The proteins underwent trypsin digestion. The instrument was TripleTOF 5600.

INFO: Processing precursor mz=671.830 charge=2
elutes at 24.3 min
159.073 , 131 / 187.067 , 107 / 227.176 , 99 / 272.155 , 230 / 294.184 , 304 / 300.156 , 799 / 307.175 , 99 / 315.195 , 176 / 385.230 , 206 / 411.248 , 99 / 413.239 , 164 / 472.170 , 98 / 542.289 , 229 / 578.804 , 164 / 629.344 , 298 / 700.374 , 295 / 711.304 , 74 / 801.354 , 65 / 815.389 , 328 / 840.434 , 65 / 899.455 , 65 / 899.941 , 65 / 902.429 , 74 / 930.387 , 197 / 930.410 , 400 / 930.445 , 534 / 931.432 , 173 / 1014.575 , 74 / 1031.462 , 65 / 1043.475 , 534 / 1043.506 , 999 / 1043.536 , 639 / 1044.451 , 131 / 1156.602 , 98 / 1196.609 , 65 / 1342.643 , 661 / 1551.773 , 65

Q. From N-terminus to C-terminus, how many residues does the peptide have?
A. Number of residues: 12.

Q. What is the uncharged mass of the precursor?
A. 1341.645 Da, which is the difference m/z − 1.00728 multiplied by 2.

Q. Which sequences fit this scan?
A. DAIIDDASTFFK
Estimated probability: 99%

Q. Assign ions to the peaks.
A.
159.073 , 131 unknown / 187.067 , 107 unknown / 227.176 , 99 int. II / 272.155 , 230 unknown / 294.184 , 304 y2 / 300.156 , 799 b3 / 307.175 , 99 unknown / 315.195 , 176 unknown / 385.230 , 206 unknown / 411.248 , 99 unknown / 413.239 , 164 b4 / 472.170 , 98 unknown / 542.289 , 229 y4 / 578.804 , 164 y10 2+ / 629.344 , 298 unknown / 700.374 , 295 y6 / 711.304 , 74 unknown / 801.354 , 65 b8 / 815.389 , 328 y7 / 840.434 , 65 unknown / 899.455 , 65 unknown / 899.941 , 65 unknown / 902.429 , 74 unknown / 930.387 , 197 unknown / 930.410 , 400 y8 / 930.445 , 534 unknown / 931.432 , 173 unknown / 1014.575 , 74 unknown / 1031.462 , 65 b10-H2O / 1043.475 , 534 unknown / 1043.506 , 999 y9 / 1043.536 , 639 unknown / 1044.451 , 131 unknown / 1156.602 , 98 y10 / 1196.609 , 65 unknown / 1342.643 , 661 unknown / 1551.773 , 65 unknown

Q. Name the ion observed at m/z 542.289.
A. m/z 542.289 is due to y4, that is, the last 4 residues (TFFK), charge 1+.

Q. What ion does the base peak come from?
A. m/z 1043.506 is due to y9, that is, the last 9 residues (IDDASTFFK), charge 1+.